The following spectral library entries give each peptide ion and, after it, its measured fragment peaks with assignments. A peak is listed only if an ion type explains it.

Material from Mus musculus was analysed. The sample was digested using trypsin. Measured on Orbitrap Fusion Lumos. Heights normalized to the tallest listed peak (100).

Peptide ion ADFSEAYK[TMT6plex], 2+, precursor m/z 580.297
(120.08 100.0) Imm-F;(136.08 8.2) Imm-Y;(159.08 6.1) a2;(173.09 1.9) int. EA-CO;
(183.08 1.2) int. EA-H2O;(187.07 13.4) b2;(189.09 5.3) int. SE-CO;(199.07 6.2) int. SE-H2O;
(201.09 3.6) int. EA;(207.11 8.6) int. FS-CO;(217.08 13.0) int. SE;(217.10 10.6) int. FS-H2O;
(230.17 25.5) whole tag;(235.11 16.7) int. FS;(263.10 3.5) int. DF;(270.11 4.6) int. SEA-H2O;
(288.12 7.8) int. SEA;(332.12 7.5) int. DFS-H2O;(334.14 3.6) b3;(346.14 4.7) int. FSE-H2O;
(350.14 2.6) int. DFS;(359.25 1.6) y1-NH3;(364.15 1.5) int. FSE;(376.28 53.7) y1;
(403.16 3.7) b4-H2O;(421.17 1.4) b4;(532.20 1.4) b5-H2O;(539.34 54.3) y2;
(610.38 53.0) y3;(721.41 7.0) y4-H2O;(739.42 18.0) y4;(808.44 2.0) y5-H2O;
(826.45 18.3) y5;(973.52 1.3) y6
Confidence: 0.99

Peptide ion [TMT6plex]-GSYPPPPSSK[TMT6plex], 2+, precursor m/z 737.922
(136.08 5.0) Imm-Y;(167.12 7.7) int. PP-CO;(195.11 14.7) int. PP;(230.17 75.8) whole tag;
(259.20 6.6) a1;(287.19 15.6) b1;(346.23 28.3) a2;(356.21 5.5) b2-H2O;
(372.73 31.6) y5++;(374.22 80.1) b2;(376.28 20.4) y1;(421.25 9.4) y6++;
(463.31 18.5) y2;(469.78 5.4) y7++;(476.25 3.9) int. PPPPS;(509.29 87.6) a3;
(519.28 11.0) b3-H2O;(537.29 83.8) b3;(550.34 17.1) y3;(586.32 4.8) y9-NH3++;
(616.33 2.5) b4-H2O;(634.34 15.9) b4;(647.39 42.6) y4;(726.44 3.8) y5-H2O;
(744.45 100.0) y5;(823.49 2.8) y6-H2O;(841.50 51.0) y6;(938.55 34.4) y7
Confidence: 0.99

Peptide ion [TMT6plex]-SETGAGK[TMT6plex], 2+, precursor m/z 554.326
(230.17 100.0) whole tag;(289.21 7.7) a1;(317.20 13.7) b1;(376.28 34.9) y1;
(418.25 10.8) a2;(433.30 17.5) y2;(446.25 17.2) b2;(504.34 10.1) y3;
(519.30 4.9) a3;(545.32 10.2) prec-H2O++;(547.29 9.4) b3;(561.36 16.6) y4;
(604.31 11.1) b4;(644.39 3.0) y5-H2O;(647.36 5.0) a5;(662.40 21.0) y5;
(675.35 11.7) b5;(732.37 7.9) b6;(773.44 3.3) y6-H2O;(791.45 6.8) y6
Confidence: 0.99

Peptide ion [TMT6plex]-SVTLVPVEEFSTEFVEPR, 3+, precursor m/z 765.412
(120.08 27.7) Imm-F;(158.09 3.8) y1-NH3;(169.13 41.1) int. VP-CO;(175.12 17.0) y1;
(197.13 28.9) int. VP;(201.12 1.4) int. VT;(213.09 2.9) int. TE-H2O;(229.12 2.7) int. VE;
(230.17 12.2) whole tag;(231.10 10.0) int. TE;(241.08 3.7) int. EE-H2O;(249.12 2.7) int. EF-CO;
(254.16 2.5) y2-H2O;(255.15 19.0) y2-NH3;(259.09 8.8) int. EE;(259.11 3.4) int. EF-H2O;
(272.17 82.2) y2;(277.12 4.0) int. EF;(289.21 2.5) a1;(300.12 3.0) int. STE-H2O;
(317.20 10.6) b1;(318.13 3.3) int. STE;(326.17 25.0) int. PVE;(378.17 3.1) int. TEF;
(383.20 2.2) y3-H2O;(384.19 1.8) y3-NH3;(388.28 4.0) a2;(401.21 8.9) y3;
(406.16 1.8) int. EEF;(416.27 15.4) b2;(455.21 14.2) int. PVEE;(465.20 1.6) int. EFST;
(489.32 2.4) a3;(499.31 15.5) b3-H2O;(500.28 7.8) y4;(517.32 58.4) b3;
(602.28 1.5) int. PVEEF;(602.41 14.5) a4;(612.39 15.0) b4-H2O;(630.40 99.3) b4;
(647.35 15.4) y5;(701.48 11.0) a5;(729.47 100.0) b5;(776.39 10.3) y6;
(826.52 1.9) b6;(877.44 11.4) y7;(925.59 5.3) b7;(964.47 17.0) y8;
(1054.63 2.1) b8;(1055.64 2.1) b8 M+1;(1111.54 9.2) y9;(1112.54 10.6) y9 M+1;
(1183.68 1.8) b9;(1240.58 5.2) y10;(1241.59 7.4) y10 M+1;(1369.62 7.9) y11;
(1468.69 2.2) y12;(1469.70 3.8) y12 M+1;(1565.74 2.2) y13;(1566.75 3.5) y13 M+1
Confidence: 0.99